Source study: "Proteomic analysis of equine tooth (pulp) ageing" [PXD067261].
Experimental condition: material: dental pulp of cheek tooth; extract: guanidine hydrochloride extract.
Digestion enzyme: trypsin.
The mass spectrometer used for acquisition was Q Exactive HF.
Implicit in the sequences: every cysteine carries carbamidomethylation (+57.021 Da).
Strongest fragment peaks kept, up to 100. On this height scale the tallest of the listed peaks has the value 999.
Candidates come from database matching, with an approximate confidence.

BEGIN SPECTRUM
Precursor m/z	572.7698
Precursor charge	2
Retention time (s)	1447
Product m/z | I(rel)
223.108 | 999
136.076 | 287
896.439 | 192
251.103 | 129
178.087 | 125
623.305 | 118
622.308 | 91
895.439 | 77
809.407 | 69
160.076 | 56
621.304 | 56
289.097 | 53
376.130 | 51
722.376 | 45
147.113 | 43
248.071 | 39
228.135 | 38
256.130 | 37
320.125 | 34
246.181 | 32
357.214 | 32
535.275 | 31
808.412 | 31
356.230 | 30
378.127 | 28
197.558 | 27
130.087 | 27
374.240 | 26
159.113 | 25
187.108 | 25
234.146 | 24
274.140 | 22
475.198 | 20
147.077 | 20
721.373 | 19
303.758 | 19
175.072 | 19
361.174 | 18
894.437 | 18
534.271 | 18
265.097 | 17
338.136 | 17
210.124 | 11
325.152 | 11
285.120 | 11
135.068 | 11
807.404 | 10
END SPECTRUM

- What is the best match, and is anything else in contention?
  SYSSVSCQVK (almost certain)

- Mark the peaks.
  y1 (147.113), y2 (246.181), y3 (374.240), y4 (534.271), y5 (621.304), y7 (807.404), y8 (894.437), b2 (251.103), b3 (338.136), y1-NH3 (130.087), y3-H2O (356.230), y3-NH3 (357.214), b3-H2O (320.125), a2 (223.108), int SS-CO (147.077), int SV-CO (159.113), int SS (175.072), int SV (187.108), int QV (228.135), int SC (248.071), int SSV-H2O (256.130), int SSV (274.140), int CQ (289.097), int SSVS (361.174), int SCQ (376.130), int VSCQ (475.198), imm Y (136.076)

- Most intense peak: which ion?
  The signal at m/z 223.108 is annotated a2: the first 2 residues (SY), charge 1+, minus CO.

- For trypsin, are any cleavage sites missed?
  No missed cleavages.